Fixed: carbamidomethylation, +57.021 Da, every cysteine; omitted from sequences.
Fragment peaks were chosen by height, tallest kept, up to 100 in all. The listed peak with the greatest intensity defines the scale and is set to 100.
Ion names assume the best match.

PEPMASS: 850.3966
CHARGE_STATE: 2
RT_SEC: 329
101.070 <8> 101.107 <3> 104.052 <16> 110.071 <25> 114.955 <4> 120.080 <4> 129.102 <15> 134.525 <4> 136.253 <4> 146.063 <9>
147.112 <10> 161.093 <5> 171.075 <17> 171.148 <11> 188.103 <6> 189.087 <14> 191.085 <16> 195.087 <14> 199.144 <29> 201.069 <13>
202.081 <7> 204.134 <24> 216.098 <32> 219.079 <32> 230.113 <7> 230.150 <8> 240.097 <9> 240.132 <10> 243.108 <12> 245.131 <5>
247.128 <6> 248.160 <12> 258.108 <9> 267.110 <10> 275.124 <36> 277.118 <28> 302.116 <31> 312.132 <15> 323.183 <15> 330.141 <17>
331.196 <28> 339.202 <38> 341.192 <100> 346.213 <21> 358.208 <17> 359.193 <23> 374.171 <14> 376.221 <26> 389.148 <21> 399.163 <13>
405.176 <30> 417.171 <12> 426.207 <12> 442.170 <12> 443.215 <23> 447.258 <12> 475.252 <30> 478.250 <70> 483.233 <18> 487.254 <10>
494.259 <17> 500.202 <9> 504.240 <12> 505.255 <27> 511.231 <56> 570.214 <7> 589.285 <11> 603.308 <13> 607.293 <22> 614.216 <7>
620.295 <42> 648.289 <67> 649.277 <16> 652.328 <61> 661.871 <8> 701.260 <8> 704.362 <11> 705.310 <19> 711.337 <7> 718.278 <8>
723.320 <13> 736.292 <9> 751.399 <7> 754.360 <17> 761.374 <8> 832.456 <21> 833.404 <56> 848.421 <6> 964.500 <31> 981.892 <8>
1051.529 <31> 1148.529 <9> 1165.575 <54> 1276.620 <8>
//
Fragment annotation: y1 147.112; y2 204.134; y3 341.192; y4 478.250; y5 607.293; y6 754.360; y7^2+ 426.207; y8 964.500; y9 1051.529; y10 1165.575; b2 219.079; b7 736.292; y1-18 129.102; y3-18 323.183; y5-18 589.285; y7-18 833.404; b2-18 201.069; b3-18 302.116; b4-18 389.148; b7-18 718.278; a2 191.085; int(SQN-18) 312.132; int(SQN) 330.141; int(PFE) 374.171; int(SQNS) 417.171; int(IPFE) 487.254; int(PFEH) 511.231; int(PFEHH) 648.289; int(PFEHHG) 705.310; imm Q 101.070; imm K 101.107; imm M 104.052; imm H 110.071; imm F 120.080
Peptide: MSTSQNSIPFEHHGK (0.99)
Elemental formula: C72H110N22O24S; Intensity explained: 48%; Backbone bonds with an ion: 11 of 14; Observed mass: 1698.779 Da; Order taken from the database: M1-S2, T3-Q5

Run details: Proteins were subjected to digestion with trypsin. Mass spectrometer used: Orbitrap Fusion Lumos.